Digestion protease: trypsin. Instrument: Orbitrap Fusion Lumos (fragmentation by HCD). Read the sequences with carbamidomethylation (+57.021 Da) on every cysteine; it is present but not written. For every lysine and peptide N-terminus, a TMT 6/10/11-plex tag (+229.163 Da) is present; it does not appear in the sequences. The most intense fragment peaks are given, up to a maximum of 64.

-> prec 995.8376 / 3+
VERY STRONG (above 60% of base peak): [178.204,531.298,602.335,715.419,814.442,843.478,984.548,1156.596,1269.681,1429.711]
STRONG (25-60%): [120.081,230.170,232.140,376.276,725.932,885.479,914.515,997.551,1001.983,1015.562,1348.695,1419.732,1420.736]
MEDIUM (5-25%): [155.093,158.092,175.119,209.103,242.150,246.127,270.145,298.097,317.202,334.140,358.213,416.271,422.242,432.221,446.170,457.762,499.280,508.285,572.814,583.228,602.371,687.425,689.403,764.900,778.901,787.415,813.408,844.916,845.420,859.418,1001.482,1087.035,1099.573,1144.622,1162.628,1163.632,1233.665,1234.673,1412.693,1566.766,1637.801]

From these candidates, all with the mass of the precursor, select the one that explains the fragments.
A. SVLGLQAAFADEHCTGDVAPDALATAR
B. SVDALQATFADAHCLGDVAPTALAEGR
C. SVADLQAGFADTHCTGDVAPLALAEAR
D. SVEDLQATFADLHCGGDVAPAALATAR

Which one? B, SVDALQATFADAHCLGDVAPTALAEGR. Matches (b and y ions) = 10 for A, 26 for B, 7 for C and 4 for D.

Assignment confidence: high
Peaks accounted for:
175.119  y1 +R
232.140  y2 +G
432.221  y4 +AE
814.442  y8
885.479  y9 +A
984.548  y10 +V
1099.573  y11 +D
1156.596  y12 +G
1269.681  y13 +L
1429.711  y14 +C
1566.766  y15 +H
1637.801  y16 +A
317.202  b1 +S
416.271  b2 +V
531.298  b3 +D
602.335  b4 +A
715.419  b5 +L
843.478  b6 +Q
914.515  b7 +A
1015.562  b8 +T
1162.628  b9 +F
1233.665  b10 +A
1348.695  b11 +D
1419.732  b12 +A
778.901  b13 2+ +H
1001.482  b17 2+
158.092  y1-NH3
1412.693  y14-NH3
997.551  b8-H2O
1144.622  b9-H2O
687.425  a5
209.103  int AH
242.150  int LQ
270.145  int APT
298.097  int HC
334.140  int FAD
446.170  int CLGD
120.081  imm(F)
230.170  intact tag
1001.983  b17 2+ isotope
1163.632  b9 isotope
1234.673  b10 isotope
1420.736  b12 isotope